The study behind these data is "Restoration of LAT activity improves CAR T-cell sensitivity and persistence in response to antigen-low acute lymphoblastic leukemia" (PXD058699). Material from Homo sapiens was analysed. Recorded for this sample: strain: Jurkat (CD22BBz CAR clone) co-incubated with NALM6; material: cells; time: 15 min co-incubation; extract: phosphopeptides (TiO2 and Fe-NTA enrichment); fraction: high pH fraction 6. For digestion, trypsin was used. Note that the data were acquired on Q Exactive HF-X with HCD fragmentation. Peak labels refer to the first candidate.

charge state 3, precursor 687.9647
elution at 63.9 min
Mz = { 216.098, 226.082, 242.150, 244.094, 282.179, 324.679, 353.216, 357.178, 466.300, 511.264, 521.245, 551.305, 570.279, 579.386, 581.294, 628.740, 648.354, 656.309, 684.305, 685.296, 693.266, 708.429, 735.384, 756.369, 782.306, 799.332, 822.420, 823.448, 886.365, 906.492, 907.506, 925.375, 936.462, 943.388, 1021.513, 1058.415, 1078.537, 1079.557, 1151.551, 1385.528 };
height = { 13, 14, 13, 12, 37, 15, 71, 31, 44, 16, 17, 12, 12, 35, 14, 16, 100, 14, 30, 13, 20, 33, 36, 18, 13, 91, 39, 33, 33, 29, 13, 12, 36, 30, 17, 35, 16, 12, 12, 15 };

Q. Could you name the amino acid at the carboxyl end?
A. It is lysine (K).

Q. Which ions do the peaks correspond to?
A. y2 +MK[Label:2H(4)] (282.179); y3 +A (353.216); y4 +I (466.300); y5 +I (579.386); y6 +E (708.429); y7 +D (823.448); b4 (521.245); b5 +Y (684.305); b6 +D (799.332); b7 +S (886.365); b8 +G (943.388); b9 +D (1058.415); y8-H3PO4 (906.492); y9-H3PO4 (1021.513); y9-H3PO4++ (511.264); y10-H3PO4 (1078.537); b6-NH3 (782.306); b8-H2O (925.375); b11-H3PO4++ (628.740); b12-H3PO4 (1385.528); b12-H3PO4++ (693.266); a5 (656.309)

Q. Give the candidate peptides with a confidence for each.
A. {"NDR[Label:13C(6)]EYDSGDT[Phospho]DEIIAMK[Label:2H(4)]": 0.99}

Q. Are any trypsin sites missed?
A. Missed sites: 0.

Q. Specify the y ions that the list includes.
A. y2, y3, y4, y5, y6 and y7.

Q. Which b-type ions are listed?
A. b4, b5, b6, b7, b8 and b9.